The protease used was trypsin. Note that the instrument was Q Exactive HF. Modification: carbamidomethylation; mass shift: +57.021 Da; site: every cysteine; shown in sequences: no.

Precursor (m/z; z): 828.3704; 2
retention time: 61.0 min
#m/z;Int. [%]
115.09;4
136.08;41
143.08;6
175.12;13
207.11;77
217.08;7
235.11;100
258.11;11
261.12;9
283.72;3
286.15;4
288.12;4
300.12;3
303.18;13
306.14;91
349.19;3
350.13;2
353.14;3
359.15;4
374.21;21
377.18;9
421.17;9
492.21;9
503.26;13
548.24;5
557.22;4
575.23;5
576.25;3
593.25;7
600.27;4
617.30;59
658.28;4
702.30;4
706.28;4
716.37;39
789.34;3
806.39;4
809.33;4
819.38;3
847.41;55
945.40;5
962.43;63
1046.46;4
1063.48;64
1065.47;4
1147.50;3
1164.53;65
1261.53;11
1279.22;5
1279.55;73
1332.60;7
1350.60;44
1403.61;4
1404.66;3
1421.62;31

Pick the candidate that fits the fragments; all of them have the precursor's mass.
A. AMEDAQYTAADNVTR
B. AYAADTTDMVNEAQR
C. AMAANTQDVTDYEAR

AYAADTTDMVNEAQR, choice B. Match counts for b and y ions: 2 for A, 19 for B and 1 for C.

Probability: 99%
Identified fragments:
175.12	y1 +R
303.18	y2 +Q
374.21	y3 +A
503.26	y4 +E
617.30	y5 +N
716.37	y6 +V
847.41	y7 +M
962.43	y8 +D
1063.48	y9 +T
1164.53	y10 +T
1279.55	y11 +D
1350.60	y12 +A
1421.62	y13 +A
235.11	b2 +AY
306.14	b3 +A
377.18	b4 +A
492.21	b5 +D
593.25	b6 +T
809.33	b8 +TD
286.15	y2-NH3
600.27	y5-NH3
945.40	y8-NH3
1046.46	y9-NH3
1147.50	y10-NH3
1403.61	y13-H2O
207.11	a2
349.19	a4
115.09	internal-AA-CO
143.08	internal-AA
217.08	internal-DT
258.11	internal-AAD
359.15	internal-AADT
421.17	internal-YAAD
136.08	Y immonium